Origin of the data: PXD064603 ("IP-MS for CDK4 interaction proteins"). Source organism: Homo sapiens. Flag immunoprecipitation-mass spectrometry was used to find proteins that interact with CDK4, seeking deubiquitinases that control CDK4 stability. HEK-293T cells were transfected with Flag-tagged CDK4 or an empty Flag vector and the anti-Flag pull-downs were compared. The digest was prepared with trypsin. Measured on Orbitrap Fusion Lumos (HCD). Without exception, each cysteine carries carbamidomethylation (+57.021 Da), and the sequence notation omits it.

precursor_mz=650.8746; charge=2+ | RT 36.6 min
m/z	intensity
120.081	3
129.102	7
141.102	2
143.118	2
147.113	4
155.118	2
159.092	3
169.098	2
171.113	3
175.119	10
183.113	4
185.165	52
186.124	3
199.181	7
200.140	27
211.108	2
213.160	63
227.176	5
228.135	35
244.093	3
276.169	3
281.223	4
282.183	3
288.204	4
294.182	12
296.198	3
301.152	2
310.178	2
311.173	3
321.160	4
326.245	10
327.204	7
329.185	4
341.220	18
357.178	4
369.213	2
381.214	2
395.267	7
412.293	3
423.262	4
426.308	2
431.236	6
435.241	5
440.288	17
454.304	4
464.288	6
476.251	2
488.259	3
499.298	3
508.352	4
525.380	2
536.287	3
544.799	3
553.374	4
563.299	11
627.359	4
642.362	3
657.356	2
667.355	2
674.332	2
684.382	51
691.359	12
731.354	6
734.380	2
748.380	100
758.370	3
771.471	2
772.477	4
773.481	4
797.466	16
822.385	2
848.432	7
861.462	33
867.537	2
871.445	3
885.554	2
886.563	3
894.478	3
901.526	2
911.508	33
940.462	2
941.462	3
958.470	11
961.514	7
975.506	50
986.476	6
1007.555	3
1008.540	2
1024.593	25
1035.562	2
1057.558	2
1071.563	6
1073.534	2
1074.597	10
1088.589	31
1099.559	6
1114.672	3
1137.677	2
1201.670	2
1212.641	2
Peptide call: VLLNIGQQM(+15.99)LR [0.99]
Modified residues: oxidation on M9 | Error: +1.0 ppm | Bond coverage: 10 of 10 | Source protein: High affinity cationic amino acid transporter 1 (SLC7A1, P30825) | Neutral mass: 1299.735 Da
Fragment annotation:
- 175.119: y1
- 288.204: y2
- 435.241: y3
- 563.299: y4
- 691.359: y5
- 748.380: y6
- 861.462: y7
- 431.236: y7++
- 975.506: y8
- 488.259: y8++
- 1088.589: y9
- 544.799: y9++
- 1201.670: y10
- 213.160: b2
- 326.245: b3
- 440.288: b4
- 553.374: b5
- 499.298: y4-CH4SO
- 627.359: y5-CH4SO
- 674.332: y5-NH3
- 684.382: y6-CH4SO
- 731.354: y6-NH3
- 797.466: y7-CH4SO
- 911.508: y8-CH4SO
- 1024.593: y9-CH4SO
- 1071.563: y9-NH3
- 536.287: y9-NH3++
- 1137.677: y10-CH4SO
- 423.262: b4-NH3
- 185.165: a2
- 412.293: a4
- 525.380: a5
- 642.362: p-NH3++
- 143.118: int. IG-CO
- 171.113: int. IG
- 199.181: int. LL-CO
- 200.140: int. LN-CO
- 227.176: int. LL
- 228.135: int. LN
- 341.220: int. LLN
- 454.304: int. LLNI